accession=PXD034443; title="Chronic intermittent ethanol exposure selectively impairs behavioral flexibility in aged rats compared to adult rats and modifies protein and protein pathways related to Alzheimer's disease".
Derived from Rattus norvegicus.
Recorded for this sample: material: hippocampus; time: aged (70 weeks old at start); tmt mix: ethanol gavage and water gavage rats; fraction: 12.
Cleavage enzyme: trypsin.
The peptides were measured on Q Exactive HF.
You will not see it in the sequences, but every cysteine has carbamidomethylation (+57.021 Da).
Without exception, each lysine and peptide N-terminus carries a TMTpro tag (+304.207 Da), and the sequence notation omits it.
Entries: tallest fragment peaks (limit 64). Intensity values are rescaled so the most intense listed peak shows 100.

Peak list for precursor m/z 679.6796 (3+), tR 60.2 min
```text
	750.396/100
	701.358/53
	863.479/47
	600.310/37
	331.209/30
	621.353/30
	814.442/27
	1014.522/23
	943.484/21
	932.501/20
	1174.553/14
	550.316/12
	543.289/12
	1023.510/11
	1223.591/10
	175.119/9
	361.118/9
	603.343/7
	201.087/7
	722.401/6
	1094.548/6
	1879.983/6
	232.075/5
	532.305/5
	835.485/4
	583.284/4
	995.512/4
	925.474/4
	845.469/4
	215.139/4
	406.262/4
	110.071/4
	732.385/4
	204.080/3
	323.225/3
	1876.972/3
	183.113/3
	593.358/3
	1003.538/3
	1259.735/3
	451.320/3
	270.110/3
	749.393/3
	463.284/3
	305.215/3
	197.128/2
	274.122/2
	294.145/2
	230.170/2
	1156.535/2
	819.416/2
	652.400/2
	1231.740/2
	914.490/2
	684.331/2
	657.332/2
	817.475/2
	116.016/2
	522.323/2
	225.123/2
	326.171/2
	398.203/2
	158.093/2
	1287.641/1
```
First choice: TGSAELCAEITGPDGVR
Match probability: 0.99
Competing matches: none found
Mods: only the fixed ones
Molecular formula: C78[13C]7H142N22[15N]2O31S
Mass error: +0.0 ppm
Matched intensity: 88%
Protein match: RING-type E3 ubiquitin transferase (Trim3, G3V8D6)
Residues: 363-379
Protein's organism: Rattus norvegicus
Stretches of unproven order: P13-D14, G15-V16
Peak labels: 175.12: y1, 331.21: y3, 543.29: y5, 600.31: y6, 701.36: y7, 814.44: y8, 943.48: y9, 1014.52: y10, 1174.55: y11, 1287.64: y12, 406.26: b1, 463.28: b2, 550.32: b3, 621.35: b4, 750.40: b5, 863.48: b6, 1023.51: b7, 1094.55: b8, 1223.59: b9, 158.09: y1-NH3, 583.28: y6-NH3, 684.33: y7-NH3, 925.47: y9-H2O, 1156.54: y11-H2O, 532.31: b3-H2O, 603.34: b4-H2O, 732.39: b5-H2O, 845.47: b6-H2O, 522.32: a3, 593.36: a4, 722.40: a5, 835.49: a6, 995.51: a7, 197.13: int(IT-H2O), 201.09: int(AE), 204.08: int(CA-CO), 215.14: int(IT), 232.08: int(CA), 270.11: int(GPD), 274.12: int(LC), 361.12: int(CAE), 305.22: tag ion